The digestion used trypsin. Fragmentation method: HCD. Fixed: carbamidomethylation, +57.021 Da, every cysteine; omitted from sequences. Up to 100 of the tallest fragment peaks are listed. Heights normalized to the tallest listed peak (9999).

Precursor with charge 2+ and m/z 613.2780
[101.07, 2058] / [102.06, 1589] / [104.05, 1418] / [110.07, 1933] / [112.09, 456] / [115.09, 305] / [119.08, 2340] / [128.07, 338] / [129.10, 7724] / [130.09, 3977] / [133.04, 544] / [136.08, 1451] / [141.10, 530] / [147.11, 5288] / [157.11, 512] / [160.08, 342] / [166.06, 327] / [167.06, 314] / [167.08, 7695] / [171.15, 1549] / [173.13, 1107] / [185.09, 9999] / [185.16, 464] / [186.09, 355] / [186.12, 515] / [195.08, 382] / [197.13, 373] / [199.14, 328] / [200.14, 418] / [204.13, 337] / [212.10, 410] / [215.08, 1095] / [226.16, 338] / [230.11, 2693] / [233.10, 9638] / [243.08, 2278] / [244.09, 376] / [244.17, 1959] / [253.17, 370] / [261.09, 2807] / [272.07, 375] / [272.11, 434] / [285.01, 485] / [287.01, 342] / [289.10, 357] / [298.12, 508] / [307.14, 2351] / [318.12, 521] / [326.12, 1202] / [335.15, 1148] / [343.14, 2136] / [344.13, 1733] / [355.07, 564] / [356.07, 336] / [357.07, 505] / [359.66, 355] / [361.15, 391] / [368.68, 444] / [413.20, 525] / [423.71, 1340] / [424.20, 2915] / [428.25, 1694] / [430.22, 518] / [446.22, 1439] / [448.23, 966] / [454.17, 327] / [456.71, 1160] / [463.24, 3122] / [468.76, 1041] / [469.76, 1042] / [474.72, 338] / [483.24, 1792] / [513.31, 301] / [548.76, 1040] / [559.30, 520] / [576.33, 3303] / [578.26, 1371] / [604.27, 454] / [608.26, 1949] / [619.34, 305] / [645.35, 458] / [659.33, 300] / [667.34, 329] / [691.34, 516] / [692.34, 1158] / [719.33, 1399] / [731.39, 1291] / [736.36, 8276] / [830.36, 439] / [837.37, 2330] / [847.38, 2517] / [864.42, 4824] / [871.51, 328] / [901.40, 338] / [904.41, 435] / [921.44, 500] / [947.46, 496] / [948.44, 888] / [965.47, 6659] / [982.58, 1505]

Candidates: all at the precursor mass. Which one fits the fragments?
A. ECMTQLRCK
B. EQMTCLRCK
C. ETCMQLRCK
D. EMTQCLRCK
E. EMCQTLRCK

Select D (EMTQCLRCK). Matched b and y fragment ions: 5 for A, 7 for B, 5 for C, 11 for D and 8 for E.

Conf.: 0.99
Peak assignments: 147.11 = y1 +K, 307.14 = y2 +C, 463.24 = y3 +R, 576.33 = y4 +L, 736.36 = y5 +C, 368.68 = y5^2+, 864.42 = y6 +Q, 965.47 = y7 +T, 483.24 = y7^2+, 548.76 = y8^2+ +M, 261.09 = b2 +EM, 129.10 = y1-H2O, 130.09 = y1-NH3, 446.22 = y3-NH3, 559.30 = y4-NH3, 719.33 = y5-NH3, 847.38 = y6-NH3, 424.20 = y6-NH3^2+, 947.46 = y7-H2O, 948.44 = y7-NH3, 474.72 = y7-NH3^2+, 243.08 = b2-H2O, 344.13 = b3-H2O, 901.40 = b7-H2O, 102.06 = a1, 233.10 = a2, 604.27 = precursor-H2O^2+, 212.10 = int. TQ-H2O, 230.11 = int. TQ, 289.10 = int. QC, 343.14 = int. MTQ-H2O, 361.15 = int. MTQ, 430.22 = int. CLR, 101.07 = imm Q, 104.05 = imm M, 112.09 = imm R-NH3, 133.04 = imm C(cam)